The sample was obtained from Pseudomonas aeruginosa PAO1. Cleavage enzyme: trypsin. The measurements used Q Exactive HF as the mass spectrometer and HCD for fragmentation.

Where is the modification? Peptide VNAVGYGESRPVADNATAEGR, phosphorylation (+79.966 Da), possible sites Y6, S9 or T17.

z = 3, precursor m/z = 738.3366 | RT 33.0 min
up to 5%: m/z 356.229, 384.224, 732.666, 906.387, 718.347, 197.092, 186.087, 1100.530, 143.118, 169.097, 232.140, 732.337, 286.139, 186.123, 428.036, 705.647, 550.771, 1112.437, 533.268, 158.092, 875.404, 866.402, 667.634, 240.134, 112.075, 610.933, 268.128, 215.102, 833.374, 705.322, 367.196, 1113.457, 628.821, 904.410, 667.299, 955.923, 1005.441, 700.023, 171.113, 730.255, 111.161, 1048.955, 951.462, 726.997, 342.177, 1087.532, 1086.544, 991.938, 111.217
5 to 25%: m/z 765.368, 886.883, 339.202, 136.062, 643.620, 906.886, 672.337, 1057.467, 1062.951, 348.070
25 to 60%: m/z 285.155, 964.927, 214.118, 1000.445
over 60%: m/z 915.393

The fragment evidence, y13(2+) at 672.337 and y15(2+) at 765.368, agrees with Y6 but not with S9. What is seen for y13(2+) at 672.337, y7 at 718.347 and y11 at 1100.530 fits Y6 and does not fit T17. With the modification at Y6, the peptide reads VNAVGY(ph)GESRPVADNATAEGR.

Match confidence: 99%
Ion assignments:
  143.118 AV-CO internal
  158.092 y1-NH3
  171.113 AV internal
  186.087 NA internal
  186.123 a2
  197.092 b2-NH3
  214.118 b2
  232.140 y2
  268.128 b3-NH3
  285.155 b3
  286.139 VAD internal
  342.177 NAVG internal
  356.229 a4
  367.196 b4-NH3
  384.224 b4
  533.268 y5
  550.771 y11(2+)
  628.821 y12(2+)
  643.620 y18(3+)
  667.299 y19(3+)
  667.634 y19(3+)+i
  672.337 y13(2+)
  718.347 y7
  732.337 precursor-H2O(3+)
  732.666 precursor-NH3(3+)
  765.368 y15(2+)
  833.374 y8
  886.883 y16(2+)
  904.410 y9
  906.387 y17-H2O(2+)
  906.886 y17-NH3(2+)
  915.393 y17(2+)
  955.923 y18-H2O(2+)
  964.927 y18(2+)
  991.938 y19-NH3(2+)
  1000.445 y19(2+)
  1048.955 y20-NH3(2+)
  1057.467 y20(2+)
  1100.530 y11